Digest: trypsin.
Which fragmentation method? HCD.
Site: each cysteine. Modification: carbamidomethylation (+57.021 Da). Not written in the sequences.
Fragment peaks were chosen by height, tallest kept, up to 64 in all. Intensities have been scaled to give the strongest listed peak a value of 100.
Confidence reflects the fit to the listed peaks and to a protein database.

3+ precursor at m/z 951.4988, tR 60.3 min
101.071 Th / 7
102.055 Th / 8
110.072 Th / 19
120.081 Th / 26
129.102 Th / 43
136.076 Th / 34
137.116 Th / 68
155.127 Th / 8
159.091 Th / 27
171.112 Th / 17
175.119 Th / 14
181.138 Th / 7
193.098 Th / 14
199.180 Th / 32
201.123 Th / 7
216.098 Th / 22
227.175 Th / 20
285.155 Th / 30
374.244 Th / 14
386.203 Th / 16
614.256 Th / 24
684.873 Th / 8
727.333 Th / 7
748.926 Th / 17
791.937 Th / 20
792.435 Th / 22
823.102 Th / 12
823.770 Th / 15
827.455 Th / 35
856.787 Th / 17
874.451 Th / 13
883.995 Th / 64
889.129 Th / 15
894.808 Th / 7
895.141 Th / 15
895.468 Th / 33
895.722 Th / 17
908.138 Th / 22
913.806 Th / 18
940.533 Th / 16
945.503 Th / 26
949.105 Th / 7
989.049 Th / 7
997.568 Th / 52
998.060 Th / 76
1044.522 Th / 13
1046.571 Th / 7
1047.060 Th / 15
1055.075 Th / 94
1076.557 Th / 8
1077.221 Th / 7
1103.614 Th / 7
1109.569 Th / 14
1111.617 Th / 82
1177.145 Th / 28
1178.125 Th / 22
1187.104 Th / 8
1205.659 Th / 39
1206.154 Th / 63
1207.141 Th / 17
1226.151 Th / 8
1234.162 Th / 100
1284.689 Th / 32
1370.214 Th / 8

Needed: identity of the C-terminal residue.
Arginine, i.e. R.

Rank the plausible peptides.
IGNTGGMLDNILASKLYRPGSVAYVSR (confidence 90%)

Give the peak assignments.
| m/z | ion |
|---|---|
| 175.119 | y(1) +R |
| 791.937 | y(14)^2+ |
| 827.455 | y(15)^2+ +A |
| 883.995 | y(16)^2+ +L |
| 940.533 | y(17)^2+ +I |
| 997.568 | y(18)^2+ +N |
| 1055.075 | y(19)^2+ +D |
| 1111.617 | y(20)^2+ +L |
| 1177.145 | y(21)^2+ +M |
| 1205.659 | y(22)^2+ +G |
| 1234.162 | y(23)^2+ +G |
| 1284.689 | y(24)^2+ +T |
| 856.787 | y(24)^3+ |
| 894.808 | y(25)^3+ +N |
| 1370.214 | y(26)^2+ +G |
| 913.806 | y(26)^3+ |
| 171.112 | b(2) +IG |
| 285.155 | b(3) +N |
| 386.203 | b(4) +T |
| 989.049 | y(18)-NH3^2+ |
| 1046.571 | y(19)-NH3^2+ |
| 614.256 | b(7)-NH3 |
| 945.503 | precursor-H2O^3+ |
| 199.180 | int. IL-CO |
| 216.098 | int. NT |
| 227.175 | int. IL |
| 136.076 | Imm-Y |
| 792.435 | y(14)^2+ isotope |
| 895.141 | y(25)^3+ isotope |
| 895.468 | y(25)^3+ 2nd isotope |
| 1206.154 | y(22)^2+ isotope |